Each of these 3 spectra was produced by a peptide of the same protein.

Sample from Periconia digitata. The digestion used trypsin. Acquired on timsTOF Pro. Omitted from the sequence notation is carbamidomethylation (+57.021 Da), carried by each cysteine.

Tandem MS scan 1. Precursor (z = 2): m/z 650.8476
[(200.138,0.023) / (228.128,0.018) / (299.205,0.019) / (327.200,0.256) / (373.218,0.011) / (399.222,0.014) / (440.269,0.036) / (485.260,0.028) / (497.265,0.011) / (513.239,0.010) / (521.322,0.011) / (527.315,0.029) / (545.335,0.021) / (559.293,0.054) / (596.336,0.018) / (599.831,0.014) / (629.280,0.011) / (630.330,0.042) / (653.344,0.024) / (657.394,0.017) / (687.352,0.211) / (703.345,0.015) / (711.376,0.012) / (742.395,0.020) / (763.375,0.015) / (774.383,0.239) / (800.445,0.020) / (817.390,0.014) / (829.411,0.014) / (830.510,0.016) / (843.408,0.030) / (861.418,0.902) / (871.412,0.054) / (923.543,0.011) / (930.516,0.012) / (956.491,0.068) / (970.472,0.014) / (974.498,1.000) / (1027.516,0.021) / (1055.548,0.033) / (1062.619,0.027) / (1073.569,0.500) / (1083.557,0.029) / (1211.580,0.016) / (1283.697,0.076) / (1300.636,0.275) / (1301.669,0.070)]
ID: NLVISSGAWTPR [0.99]
Labelled peaks:
[(200.138,0.023) = a2 / (228.128,0.018) = ? / (299.205,0.019) = a3 / (327.200,0.256) = b3 / (373.218,0.011) = y3 / (399.222,0.014) = ? / (440.269,0.036) = ? / (485.260,0.028) = ? / (497.265,0.011) = ? / (513.239,0.010) = ? / (521.322,0.011) = ? / (527.315,0.029) = b5 / (545.335,0.021) = ? / (559.293,0.054) = y4 / (596.336,0.018) = b6-H2O / (599.831,0.014) = ? / (629.280,0.011) = ? / (630.330,0.042) = y5 / (653.344,0.024) = ? / (657.394,0.017) = ? / (687.352,0.211) = y6 / (703.345,0.015) = ? / (711.376,0.012) = ? / (742.395,0.020) = ? / (763.375,0.015) = ? / (774.383,0.239) = y7 / (800.445,0.020) = ? / (817.390,0.014) = ? / (829.411,0.014) = ? / (830.510,0.016) = ? / (843.408,0.030) = y8-H2O / (861.418,0.902) = y8 / (871.412,0.054) = ? / (923.543,0.011) = ? / (930.516,0.012) = ? / (956.491,0.068) = y9-H2O / (970.472,0.014) = ? / (974.498,1.000) = y9 / (1027.516,0.021) = ? / (1055.548,0.033) = y10-H2O / (1062.619,0.027) = ? / (1073.569,0.500) = y10 / (1083.557,0.029) = ? / (1211.580,0.016) = ? / (1283.697,0.076) = ? / (1300.636,0.275) = ? / (1301.669,0.070) = ?]

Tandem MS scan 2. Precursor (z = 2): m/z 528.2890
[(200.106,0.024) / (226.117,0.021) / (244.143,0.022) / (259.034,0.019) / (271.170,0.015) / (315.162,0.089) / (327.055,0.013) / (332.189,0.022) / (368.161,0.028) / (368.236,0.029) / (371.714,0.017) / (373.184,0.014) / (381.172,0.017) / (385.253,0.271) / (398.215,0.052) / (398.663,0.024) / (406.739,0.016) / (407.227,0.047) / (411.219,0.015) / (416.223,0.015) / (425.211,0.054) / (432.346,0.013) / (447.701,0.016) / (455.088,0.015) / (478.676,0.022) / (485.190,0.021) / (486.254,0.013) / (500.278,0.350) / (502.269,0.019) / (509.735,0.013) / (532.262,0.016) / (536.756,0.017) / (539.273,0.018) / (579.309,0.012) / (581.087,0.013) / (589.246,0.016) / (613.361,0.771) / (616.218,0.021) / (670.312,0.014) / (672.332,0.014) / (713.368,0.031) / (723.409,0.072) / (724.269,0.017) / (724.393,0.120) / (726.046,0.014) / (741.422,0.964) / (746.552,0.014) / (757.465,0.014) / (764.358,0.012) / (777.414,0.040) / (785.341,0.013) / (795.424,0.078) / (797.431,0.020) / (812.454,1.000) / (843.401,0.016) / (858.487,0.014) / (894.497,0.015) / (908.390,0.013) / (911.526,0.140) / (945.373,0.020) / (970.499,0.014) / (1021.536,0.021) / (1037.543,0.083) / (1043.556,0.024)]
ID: GSVAQIDPLR [0.99]
Labelled peaks:
[(200.106,0.024) = ? / (226.117,0.021) = b3-H2O / (244.143,0.022) = ? / (259.034,0.019) = ? / (271.170,0.015) = y2-NH3 / (315.162,0.089) = b4 / (327.055,0.013) = ? / (332.189,0.022) = ? / (368.161,0.028) = ? / (368.236,0.029) = ? / (371.714,0.017) = ? / (373.184,0.014) = ? / (381.172,0.017) = ? / (385.253,0.271) = y3 / (398.215,0.052) = y7-NH3++ / (398.663,0.024) = ? / (406.739,0.016) = y7++ / (407.227,0.047) = ? / (411.219,0.015) = ? / (416.223,0.015) = ? / (425.211,0.054) = b5-H2O / (432.346,0.013) = ? / (447.701,0.016) = ? / (455.088,0.015) = ? / (478.676,0.022) = ? / (485.190,0.021) = ? / (486.254,0.013) = ? / (500.278,0.350) = y4 / (502.269,0.019) = ? / (509.735,0.013) = ? / (532.262,0.016) = ? / (536.756,0.017) = ? / (539.273,0.018) = b6-NH3 / (579.309,0.012) = ? / (581.087,0.013) = ? / (589.246,0.016) = ? / (613.361,0.771) = y5 / (616.218,0.021) = ? / (670.312,0.014) = ? / (672.332,0.014) = ? / (713.368,0.031) = ? / (723.409,0.072) = y6-H2O / (724.269,0.017) = ? / (724.393,0.120) = y6-NH3 / (726.046,0.014) = ? / (741.422,0.964) = y6 / (746.552,0.014) = ? / (757.465,0.014) = ? / (764.358,0.012) = ? / (777.414,0.040) = ? / (785.341,0.013) = ? / (795.424,0.078) = y7-NH3 / (797.431,0.020) = ? / (812.454,1.000) = y7 / (843.401,0.016) = ? / (858.487,0.014) = ? / (894.497,0.015) = y8-NH3 / (908.390,0.013) = ? / (911.526,0.140) = y8 / (945.373,0.020) = ? / (970.499,0.014) = ? / (1021.536,0.021) = ? / (1037.543,0.083) = ? / (1043.556,0.024) = ?]

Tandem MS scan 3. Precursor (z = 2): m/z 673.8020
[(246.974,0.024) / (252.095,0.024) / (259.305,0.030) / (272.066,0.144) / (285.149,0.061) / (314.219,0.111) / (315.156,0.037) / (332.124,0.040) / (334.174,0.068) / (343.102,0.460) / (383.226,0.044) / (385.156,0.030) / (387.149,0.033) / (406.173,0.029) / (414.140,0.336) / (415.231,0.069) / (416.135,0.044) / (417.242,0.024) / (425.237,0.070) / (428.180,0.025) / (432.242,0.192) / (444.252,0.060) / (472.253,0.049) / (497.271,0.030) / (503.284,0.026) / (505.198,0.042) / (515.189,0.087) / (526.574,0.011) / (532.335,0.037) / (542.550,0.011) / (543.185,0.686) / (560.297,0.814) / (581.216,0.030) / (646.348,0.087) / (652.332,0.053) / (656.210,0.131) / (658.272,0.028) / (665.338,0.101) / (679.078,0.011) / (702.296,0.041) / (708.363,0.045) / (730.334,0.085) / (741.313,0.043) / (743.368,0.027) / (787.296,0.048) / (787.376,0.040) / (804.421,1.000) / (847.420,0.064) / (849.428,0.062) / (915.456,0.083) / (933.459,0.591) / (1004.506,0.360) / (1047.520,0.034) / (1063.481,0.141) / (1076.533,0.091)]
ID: (-17.03)-QCAAEMIGAVEGK [0.99]
Labelled peaks:
[(246.974,0.024) = ? / (252.095,0.024) = ? / (259.305,0.030) = ? / (272.066,0.144) = b2 / (285.149,0.061) = ? / (314.219,0.111) = ? / (315.156,0.037) = ? / (332.124,0.040) = internal AEM / (334.174,0.068) = ? / (343.102,0.460) = b3 / (383.226,0.044) = ? / (385.156,0.030) = ? / (387.149,0.033) = ? / (406.173,0.029) = ? / (414.140,0.336) = b4 / (415.231,0.069) = ? / (416.135,0.044) = ? / (417.242,0.024) = ? / (425.237,0.070) = ? / (428.180,0.025) = ? / (432.242,0.192) = y4 / (444.252,0.060) = ? / (472.253,0.049) = ? / (497.271,0.030) = ? / (503.284,0.026) = y5 / (505.198,0.042) = ? / (515.189,0.087) = a5 / (526.574,0.011) = ? / (532.335,0.037) = ? / (542.550,0.011) = ? / (543.185,0.686) = b5 / (560.297,0.814) = y6 / (581.216,0.030) = ? / (646.348,0.087) = ? / (652.332,0.053) = ? / (656.210,0.131) = b6-H2O / (658.272,0.028) = ? / (665.338,0.101) = ? / (679.078,0.011) = ? / (702.296,0.041) = ? / (708.363,0.045) = ? / (730.334,0.085) = ? / (741.313,0.043) = ? / (743.368,0.027) = ? / (787.296,0.048) = b7 / (787.376,0.040) = ? / (804.421,1.000) = y8 / (847.420,0.064) = ? / (849.428,0.062) = ? / (915.456,0.083) = y9-H2O / (933.459,0.591) = y9 / (1004.506,0.360) = y10 / (1047.520,0.034) = ? / (1063.481,0.141) = ? / (1076.533,0.091) = ?]

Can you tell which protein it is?
FAD dependent oxidoreductase domain-containing protein (PDIGIT_LOCUS13514, A0A9W4XQW9).

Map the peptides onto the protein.
GSVAQIDPLR (157-166), NLVISSGAWTPR (217-228), QCAAEMIGAVEGK (322-334).

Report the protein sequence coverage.
Coverage = 35/420 residues = 8%.